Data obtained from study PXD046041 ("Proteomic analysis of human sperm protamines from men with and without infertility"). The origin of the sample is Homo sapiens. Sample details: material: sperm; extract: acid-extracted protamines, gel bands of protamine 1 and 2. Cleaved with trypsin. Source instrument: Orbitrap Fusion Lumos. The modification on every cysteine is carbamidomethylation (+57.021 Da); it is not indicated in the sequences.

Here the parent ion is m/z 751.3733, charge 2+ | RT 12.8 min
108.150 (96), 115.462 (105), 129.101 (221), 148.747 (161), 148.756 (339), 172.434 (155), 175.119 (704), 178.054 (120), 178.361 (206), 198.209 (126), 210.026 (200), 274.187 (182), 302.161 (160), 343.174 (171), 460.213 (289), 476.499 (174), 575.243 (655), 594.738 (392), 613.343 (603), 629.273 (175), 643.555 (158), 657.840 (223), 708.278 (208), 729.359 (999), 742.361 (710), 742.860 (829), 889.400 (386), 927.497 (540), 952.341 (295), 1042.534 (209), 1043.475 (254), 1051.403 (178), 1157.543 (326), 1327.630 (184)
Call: TSRDDSLNPGVQGR (0.90)
Intensity explained: 55% | Bond coverage: 6 of 13 | Measured neutral mass: 1500.732 Da
Fragment assignments: 175.119 (y1); 343.174 (y3-17); 460.213 (b4); 575.243 (b5); 613.343 (y6); 742.361 (precursor-18^2+); 742.860 (precursor-17^2+); 889.400 (b8); 927.497 (y9); 1042.534 (y10); 1043.475 (b10); 1157.543 (y11); 1327.630 (b13)